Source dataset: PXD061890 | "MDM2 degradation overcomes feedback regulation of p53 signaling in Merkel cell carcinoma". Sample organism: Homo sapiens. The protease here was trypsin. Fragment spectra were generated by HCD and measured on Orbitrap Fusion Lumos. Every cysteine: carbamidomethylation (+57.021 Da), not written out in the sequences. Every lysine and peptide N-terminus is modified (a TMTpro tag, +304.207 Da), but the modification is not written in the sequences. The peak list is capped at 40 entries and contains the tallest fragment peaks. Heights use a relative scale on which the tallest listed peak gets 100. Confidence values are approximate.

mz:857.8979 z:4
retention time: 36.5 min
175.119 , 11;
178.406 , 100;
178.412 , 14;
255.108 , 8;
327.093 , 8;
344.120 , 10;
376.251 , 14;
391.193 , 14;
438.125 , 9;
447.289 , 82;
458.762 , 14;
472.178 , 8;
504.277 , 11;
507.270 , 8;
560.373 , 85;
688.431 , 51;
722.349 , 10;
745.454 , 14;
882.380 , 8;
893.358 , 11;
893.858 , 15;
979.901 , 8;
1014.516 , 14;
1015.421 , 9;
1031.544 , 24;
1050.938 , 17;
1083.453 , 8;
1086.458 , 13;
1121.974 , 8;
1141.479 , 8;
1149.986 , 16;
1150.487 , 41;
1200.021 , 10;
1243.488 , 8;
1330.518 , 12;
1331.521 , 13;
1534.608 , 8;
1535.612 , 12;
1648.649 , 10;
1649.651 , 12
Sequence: AAIQGNGDVGAAAATAHNGFSCSNCSMLSER (very high, 99%)
PTMs: only the fixed ones; Elemental formula: C132[13C]7H223N43[15N]2O50S3; Theoretical neutral mass: 3427.5628 Da; Precursor error: -0.1 ppm; Share of listed intensity explained: 69%; Source protein: SUN domain-containing protein 1 (SUN1, O94901); Position in protein: 164-194
Matched peaks:
mz,ion
560.37,b(3)
447.29,b(2)
688.43,b(4)
1150.49,y(22)++ 13C
1031.54,b(8)
1149.99,y(22)++
893.86,y(15)++ 13C
376.25,b(1)
391.19,y(3)
1014.52,b(8)-NH3
745.45,b(5)
1331.52,y(11) 13C
1330.52,y(11)
1535.61,y(13) 13C
1649.65,y(14) 13C
504.28,y(4)
175.12,y(1)
893.36,y(15)++
1648.65,y(14)
344.12,int(GNGD)
722.35,y(6)
1534.61,y(13)
882.38,y(7)
1141.48,y(22)-NH3++
1083.45,y(9)
1243.49,y(10)